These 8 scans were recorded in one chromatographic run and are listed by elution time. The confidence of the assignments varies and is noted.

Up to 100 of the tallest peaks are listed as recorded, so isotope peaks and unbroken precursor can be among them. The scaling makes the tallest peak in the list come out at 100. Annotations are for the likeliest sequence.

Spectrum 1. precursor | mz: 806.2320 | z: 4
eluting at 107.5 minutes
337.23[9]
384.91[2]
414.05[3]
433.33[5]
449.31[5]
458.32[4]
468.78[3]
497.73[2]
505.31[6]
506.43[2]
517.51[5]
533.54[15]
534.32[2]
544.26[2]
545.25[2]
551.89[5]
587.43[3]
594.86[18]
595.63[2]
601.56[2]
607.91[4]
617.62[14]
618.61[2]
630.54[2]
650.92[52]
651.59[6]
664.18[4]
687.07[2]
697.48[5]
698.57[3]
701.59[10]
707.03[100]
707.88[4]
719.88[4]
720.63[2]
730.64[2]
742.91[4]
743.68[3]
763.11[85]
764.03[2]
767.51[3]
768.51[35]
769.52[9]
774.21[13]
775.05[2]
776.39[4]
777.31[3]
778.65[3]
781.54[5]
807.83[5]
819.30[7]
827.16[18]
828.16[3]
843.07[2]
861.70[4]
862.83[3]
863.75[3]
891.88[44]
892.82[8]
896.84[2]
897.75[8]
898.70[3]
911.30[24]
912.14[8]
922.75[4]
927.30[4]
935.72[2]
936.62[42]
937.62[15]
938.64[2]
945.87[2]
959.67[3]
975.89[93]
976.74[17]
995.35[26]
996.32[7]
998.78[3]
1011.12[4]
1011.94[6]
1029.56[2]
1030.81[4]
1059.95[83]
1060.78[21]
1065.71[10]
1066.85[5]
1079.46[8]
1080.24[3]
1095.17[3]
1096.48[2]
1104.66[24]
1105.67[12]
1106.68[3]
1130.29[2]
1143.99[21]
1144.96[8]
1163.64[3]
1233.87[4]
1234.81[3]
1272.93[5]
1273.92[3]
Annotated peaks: y2 at 505.31 | y5 at 959.67 | y10^2 at 827.16 | y12^2 at 911.30 | y14^2 at 995.35 | y16^2 at 1079.46 | b1 at 587.43 | b7 at 1065.71 | b7^2 at 533.54 | b9 at 1233.87 | b9^2 at 617.62 | b11^2 at 701.59 | y2 13C at 506.43 | b7 13C at 1066.85 | b9 13C at 1234.81
Ranking:
#1 [TMT6plex]-K[TMT6plex]PAAAPAPAPAPAPAPAK[TMT6plex]PK[Succinyl]EEK[TMT6plex] [moderate, 70%]

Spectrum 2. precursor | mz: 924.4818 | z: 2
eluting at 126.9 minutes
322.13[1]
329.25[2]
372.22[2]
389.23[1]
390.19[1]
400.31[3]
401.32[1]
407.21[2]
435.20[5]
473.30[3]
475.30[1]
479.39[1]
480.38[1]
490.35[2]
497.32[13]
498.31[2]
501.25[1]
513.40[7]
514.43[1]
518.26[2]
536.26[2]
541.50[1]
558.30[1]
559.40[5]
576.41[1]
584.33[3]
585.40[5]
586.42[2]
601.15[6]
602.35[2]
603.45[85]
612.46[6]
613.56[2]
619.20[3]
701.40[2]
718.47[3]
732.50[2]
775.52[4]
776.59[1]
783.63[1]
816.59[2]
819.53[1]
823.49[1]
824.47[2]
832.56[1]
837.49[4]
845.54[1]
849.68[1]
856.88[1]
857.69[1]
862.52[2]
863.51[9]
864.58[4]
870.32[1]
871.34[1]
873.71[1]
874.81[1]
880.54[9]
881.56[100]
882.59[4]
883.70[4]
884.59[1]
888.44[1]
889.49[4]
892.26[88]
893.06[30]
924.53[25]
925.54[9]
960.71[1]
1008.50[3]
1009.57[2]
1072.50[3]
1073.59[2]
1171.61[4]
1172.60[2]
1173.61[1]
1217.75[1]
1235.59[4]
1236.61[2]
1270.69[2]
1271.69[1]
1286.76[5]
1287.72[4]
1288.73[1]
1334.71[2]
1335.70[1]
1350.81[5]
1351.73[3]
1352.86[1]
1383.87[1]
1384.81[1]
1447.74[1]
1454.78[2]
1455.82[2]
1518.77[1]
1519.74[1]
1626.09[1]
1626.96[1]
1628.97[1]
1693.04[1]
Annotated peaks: y5 at 497.32 | b1 at 329.25 | b3 at 513.40 | b4 at 612.46 | b5 at 775.52 | a2 at 372.22 | a4 at 584.33 | y5 13C at 498.31 | b3 13C at 514.43 | b4 13C at 613.56 | b5 13C at 776.59
Ranking:
#1 [TMT6plex]-VALVYGQM[Oxidation]N[Deamidated]EPPGAR [moderate, 70%]

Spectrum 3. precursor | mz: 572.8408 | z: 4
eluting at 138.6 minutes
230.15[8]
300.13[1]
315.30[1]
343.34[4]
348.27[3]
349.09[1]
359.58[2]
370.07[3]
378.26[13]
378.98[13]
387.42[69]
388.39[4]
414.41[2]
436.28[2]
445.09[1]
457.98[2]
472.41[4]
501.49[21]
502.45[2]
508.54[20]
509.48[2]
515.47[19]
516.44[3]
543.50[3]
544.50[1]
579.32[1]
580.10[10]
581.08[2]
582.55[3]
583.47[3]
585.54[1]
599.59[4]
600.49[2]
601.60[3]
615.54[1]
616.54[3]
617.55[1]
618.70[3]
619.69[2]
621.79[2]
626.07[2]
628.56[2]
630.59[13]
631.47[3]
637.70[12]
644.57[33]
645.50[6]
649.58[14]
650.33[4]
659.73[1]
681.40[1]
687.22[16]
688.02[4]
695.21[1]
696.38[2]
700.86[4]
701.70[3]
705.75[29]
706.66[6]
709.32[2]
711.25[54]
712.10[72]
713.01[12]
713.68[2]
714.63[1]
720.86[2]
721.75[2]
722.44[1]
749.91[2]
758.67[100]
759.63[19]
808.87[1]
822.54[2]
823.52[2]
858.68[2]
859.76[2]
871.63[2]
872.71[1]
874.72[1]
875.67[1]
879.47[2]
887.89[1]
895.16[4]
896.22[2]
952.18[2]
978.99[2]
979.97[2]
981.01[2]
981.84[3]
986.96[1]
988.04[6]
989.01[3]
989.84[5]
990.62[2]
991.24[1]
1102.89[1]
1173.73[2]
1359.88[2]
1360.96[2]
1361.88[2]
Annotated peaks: none
Ranking: not identified

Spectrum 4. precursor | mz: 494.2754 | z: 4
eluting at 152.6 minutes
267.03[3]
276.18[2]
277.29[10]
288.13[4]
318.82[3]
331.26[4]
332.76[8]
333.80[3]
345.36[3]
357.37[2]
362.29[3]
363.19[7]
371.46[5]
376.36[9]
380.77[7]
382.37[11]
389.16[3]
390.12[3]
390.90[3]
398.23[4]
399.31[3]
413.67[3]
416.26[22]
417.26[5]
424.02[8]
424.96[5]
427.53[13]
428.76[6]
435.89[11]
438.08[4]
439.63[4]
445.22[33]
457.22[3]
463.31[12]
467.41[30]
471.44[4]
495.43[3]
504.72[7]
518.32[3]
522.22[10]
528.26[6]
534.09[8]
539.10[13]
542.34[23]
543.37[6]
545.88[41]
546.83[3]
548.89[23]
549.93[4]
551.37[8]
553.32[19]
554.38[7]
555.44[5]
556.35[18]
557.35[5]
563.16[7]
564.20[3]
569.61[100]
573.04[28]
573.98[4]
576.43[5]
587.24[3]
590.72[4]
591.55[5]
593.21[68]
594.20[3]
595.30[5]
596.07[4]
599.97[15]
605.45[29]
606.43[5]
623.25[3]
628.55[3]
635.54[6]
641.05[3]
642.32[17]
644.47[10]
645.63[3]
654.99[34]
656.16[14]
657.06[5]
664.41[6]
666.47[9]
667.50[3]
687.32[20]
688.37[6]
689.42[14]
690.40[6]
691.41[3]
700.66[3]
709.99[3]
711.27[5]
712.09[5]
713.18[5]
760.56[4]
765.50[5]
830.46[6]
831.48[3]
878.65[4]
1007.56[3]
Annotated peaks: y2 at 288.13 | y3 at 416.26 | y4 at 553.32 | y4^2 at 277.29 | y5 at 666.47 | y6 at 765.50 | y7 at 878.65 | y8 at 1007.56 | y9^2 at 573.04 | y9^3 at 382.37 | y10^2 at 644.47 | b1 at 331.26 | b4 at 556.35 | b5 at 687.32 | b6 at 830.46 | b9^2 at 605.45 | b10^2 at 654.99 | b3-18 at 467.41 | b8^2 or y14^3 at 548.89 | y3 13C at 417.26 | y4 13C at 554.38 | b4 13C at 557.35 | y5 13C at 667.50 | b5 13C at 688.37 | b6 13C at 831.48
Ranking:
#1 [TMT6plex]-TPGAME[Methyl]HELVLHQLR [high, 90%]

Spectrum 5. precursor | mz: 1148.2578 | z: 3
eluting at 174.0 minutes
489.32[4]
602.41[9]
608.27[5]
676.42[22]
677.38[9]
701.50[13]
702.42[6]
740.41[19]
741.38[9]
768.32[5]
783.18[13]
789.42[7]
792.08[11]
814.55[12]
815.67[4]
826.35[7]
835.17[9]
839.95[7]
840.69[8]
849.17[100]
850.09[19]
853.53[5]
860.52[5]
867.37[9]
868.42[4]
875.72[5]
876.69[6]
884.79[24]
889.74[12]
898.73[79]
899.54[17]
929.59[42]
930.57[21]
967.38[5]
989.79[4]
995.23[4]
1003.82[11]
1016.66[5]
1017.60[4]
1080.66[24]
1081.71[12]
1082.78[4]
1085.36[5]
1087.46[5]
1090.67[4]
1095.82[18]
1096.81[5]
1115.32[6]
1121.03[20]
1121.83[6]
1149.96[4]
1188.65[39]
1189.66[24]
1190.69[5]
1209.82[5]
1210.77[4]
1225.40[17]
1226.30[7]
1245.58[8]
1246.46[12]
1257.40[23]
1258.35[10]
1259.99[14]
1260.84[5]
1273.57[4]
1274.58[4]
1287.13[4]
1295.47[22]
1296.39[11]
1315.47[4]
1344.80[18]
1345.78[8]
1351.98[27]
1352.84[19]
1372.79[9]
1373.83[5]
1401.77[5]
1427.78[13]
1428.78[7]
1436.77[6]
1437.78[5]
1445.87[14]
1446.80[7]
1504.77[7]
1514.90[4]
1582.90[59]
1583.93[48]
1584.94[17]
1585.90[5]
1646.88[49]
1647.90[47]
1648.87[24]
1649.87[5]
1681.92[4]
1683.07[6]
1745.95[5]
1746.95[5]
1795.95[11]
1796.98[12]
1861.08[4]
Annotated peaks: y6 at 740.41 | y7 at 853.53 | y9 at 1087.46 | y11 at 1273.57 | y12 at 1436.77 | y14 at 1646.88 | y15 at 1745.95 | y16 at 1861.08 | b4 at 602.41 | b5 at 701.50 | b6 at 814.55 | b7 at 929.59 | b8 at 1016.66 | b10 at 1188.65 | b11 at 1245.58 | b12 at 1344.80 | b13 at 1445.87 | b14 at 1582.90 | b14^2 at 792.08 | b15^2 at 849.17 | b16^2 at 898.73 | b22^2 at 1259.99 | b27^2 at 1504.77 | b13-18 at 1427.78 | b15-18^2 at 840.69 | b27^3 or b18^2 at 1003.82 | b5 13C at 702.42 | y6 13C at 741.38 | b6 13C at 815.67 | b7 13C at 930.57 | b10 13C at 1189.66 | b12 13C at 1345.78 | b13-18 13C at 1428.78 | y12 13C at 1437.78 | b13 13C at 1446.80 | b14 13C at 1583.93 | y14 13C at 1647.90 | y15 13C at 1746.95
Ranking:
#1 [TMT6plex]-TTGIVLDSGDGVTHN[Deamidated]VPIYEGYALPHAIM[Oxidation]R [moderate, 70%]
#2 [TMT6plex]-TTGIVLDSGDGVTHN[Deamidated]VPIYEGYALP[Oxidation]HAIMR [very low, 5%]

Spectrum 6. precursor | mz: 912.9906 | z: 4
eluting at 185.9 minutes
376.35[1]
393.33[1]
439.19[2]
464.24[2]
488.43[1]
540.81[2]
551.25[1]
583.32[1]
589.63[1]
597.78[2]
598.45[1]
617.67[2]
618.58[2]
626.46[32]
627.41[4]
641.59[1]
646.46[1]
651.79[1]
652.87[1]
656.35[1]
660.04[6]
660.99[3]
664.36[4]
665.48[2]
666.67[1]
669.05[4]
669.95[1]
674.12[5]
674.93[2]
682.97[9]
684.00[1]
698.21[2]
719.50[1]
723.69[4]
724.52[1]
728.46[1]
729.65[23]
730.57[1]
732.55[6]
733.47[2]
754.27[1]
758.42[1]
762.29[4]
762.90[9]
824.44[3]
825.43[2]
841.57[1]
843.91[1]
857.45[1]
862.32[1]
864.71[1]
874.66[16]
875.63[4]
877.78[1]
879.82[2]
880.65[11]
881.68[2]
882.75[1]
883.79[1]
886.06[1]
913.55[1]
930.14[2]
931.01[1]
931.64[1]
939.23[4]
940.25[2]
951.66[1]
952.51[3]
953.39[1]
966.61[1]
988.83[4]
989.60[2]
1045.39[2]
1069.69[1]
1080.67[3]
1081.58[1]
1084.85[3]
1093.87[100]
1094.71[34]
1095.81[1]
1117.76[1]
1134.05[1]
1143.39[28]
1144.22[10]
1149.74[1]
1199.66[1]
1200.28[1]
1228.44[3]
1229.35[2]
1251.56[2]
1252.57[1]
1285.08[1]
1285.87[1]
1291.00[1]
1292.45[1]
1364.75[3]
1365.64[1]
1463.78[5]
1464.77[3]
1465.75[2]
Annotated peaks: y13^2 at 874.66 | y14^2 at 939.23 | y15^2 at 988.83 | y16^2 at 1045.39 | y17^2 at 1093.87 | y17^3 at 729.65 | y18^2 at 1143.39 | y18^3 at 762.90 | y20^2 at 1228.44 | b4 at 664.36 | b5 at 824.44 | b6 at 952.51 | b7 at 1080.67 | b7^2 at 540.81 | b9 at 1251.56 | b10 at 1364.75 | b10^2 at 682.97 | b11 at 1463.78 | y5-17 at 880.65 | y14-18^2 at 930.14 | y14^3 or b9^2 at 626.46 | b4 13C at 665.48 | b5 13C at 825.43 | y5-17 13C at 881.68 | b6 13C at 953.39 | b7 13C at 1081.58 | b9 13C at 1252.57 | b10 13C at 1365.64 | b11 13C at 1464.77
Ranking:
#1 [TMT6plex]-YASIC[Carbamidomethyl]QQNGIVPIVEPE[Methyl]ILPDGDHDLK[TMT6plex]R [moderate, 75%]
#2 [TMT6plex]-YASIC[Carbamidomethyl]QQNGIVPIVE[Methyl]PEILPDGDHDLK[TMT6plex]R [very low, 5%]

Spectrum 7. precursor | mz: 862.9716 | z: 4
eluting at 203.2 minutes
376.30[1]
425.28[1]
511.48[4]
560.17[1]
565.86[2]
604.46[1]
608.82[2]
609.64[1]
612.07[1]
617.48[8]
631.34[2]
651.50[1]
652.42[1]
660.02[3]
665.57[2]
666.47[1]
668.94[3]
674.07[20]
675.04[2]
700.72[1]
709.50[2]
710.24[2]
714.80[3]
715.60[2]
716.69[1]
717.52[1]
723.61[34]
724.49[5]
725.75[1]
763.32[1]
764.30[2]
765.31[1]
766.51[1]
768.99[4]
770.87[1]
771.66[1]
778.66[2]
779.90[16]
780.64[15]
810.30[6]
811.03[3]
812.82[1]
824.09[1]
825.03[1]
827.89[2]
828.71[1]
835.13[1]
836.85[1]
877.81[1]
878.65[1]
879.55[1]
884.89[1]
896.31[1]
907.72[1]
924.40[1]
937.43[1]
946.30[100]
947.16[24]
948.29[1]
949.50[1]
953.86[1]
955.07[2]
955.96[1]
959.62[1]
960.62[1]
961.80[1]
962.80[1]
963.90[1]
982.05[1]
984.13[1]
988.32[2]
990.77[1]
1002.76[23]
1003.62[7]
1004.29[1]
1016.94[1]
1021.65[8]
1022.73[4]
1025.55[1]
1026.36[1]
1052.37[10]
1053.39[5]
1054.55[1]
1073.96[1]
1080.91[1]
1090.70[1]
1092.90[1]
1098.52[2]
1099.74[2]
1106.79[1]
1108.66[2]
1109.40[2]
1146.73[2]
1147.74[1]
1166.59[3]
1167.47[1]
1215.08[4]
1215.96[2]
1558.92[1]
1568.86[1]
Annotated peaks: y10 at 1166.59 | y15^3 at 565.86 | y17^2 at 946.30 | y18^2 at 1002.76 | y18^3 at 668.94 | y19^2 at 1052.37 | y22^2 at 1215.08 | y22^3 at 810.30 | b8 at 1021.65 | b8^2 at 511.48 | b10^2 at 617.48 | b11^2 at 674.07 | b12^2 at 723.61 | b13^2 at 779.90 | b8 13C at 1022.73 | y10 13C at 1167.47
Ranking:
#1 [TMT6plex]-HIADLAGNPDLVLPVPAFNVINGGSHAGN[Ammonia-loss]K[TMT6plex] [low, 40%]
#2 [TMT6plex]-HIADLAGNPDLVLPVPAFNVIN[Ammonia-loss]GGSHAGNK[TMT6plex] [very low, 30%]

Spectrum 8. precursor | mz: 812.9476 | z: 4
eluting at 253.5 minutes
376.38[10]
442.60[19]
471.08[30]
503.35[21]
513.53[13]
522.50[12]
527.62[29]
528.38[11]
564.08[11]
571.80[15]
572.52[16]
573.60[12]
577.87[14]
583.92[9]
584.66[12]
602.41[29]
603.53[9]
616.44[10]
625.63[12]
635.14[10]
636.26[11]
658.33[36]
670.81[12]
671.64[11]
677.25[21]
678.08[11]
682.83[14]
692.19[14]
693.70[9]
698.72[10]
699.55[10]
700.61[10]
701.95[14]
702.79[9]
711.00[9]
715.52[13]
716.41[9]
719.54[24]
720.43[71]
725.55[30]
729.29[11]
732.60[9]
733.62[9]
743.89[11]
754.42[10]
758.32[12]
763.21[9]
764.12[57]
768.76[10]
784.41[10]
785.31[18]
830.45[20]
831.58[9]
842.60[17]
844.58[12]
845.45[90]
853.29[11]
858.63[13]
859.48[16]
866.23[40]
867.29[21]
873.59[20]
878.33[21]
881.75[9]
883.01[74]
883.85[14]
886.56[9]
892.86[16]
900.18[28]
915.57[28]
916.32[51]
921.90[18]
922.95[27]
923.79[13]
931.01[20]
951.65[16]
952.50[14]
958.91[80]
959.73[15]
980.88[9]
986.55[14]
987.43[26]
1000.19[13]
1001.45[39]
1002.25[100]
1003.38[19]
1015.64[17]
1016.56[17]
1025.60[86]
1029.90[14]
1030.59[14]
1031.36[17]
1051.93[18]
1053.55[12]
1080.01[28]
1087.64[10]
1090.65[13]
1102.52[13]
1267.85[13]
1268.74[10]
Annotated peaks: y4 at 503.35 | y5 at 602.41 | y6 at 715.52 | y7 at 830.45 | y9 at 1090.65 | b11^2 at 987.43 | b12^2 at 1015.64 | b13^3 at 720.43 | b14^3 at 764.12 | b16^2 at 1267.85 | b16^3 at 845.45 | b18^3 at 916.32 | b19^3 at 958.91 | b20^3 at 1002.25 | b21^3 at 1025.60 | y5 13C at 603.53 | y7 13C at 831.58
Ranking:
#1 [TMT6plex]-K[TMT6plex]K[TMT6plex]LETDISQ[Deamidated]IQGEMEDIVQEAR [moderate, 70%]
#2 [TMT6plex]-K[TMT6plex]K[TMT6plex]LETDISQIQ[Deamidated]GEMEDIVQEAR [very low, 15%]
#3 [TMT6plex]-K[TMT6plex]K[TMT6plex]LETDISQIQGEMEDIVQEAR picked at isotope +1 [very low, 10%]

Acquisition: Derived from Mus musculus. Experimental condition: strain: C57BL/6 background; material: tibialis anterior muscle; health: mixed: healthy and Duchenne muscular dystrophy models; time: 16 weeks of age; multiplexed genotypes: wild type, mdx, mdx52 (3 mice each). Digested with trypsin. Fragmentation: CID; instrument: Q Exactive. Fragment m/z values are accurate only to about 0.5.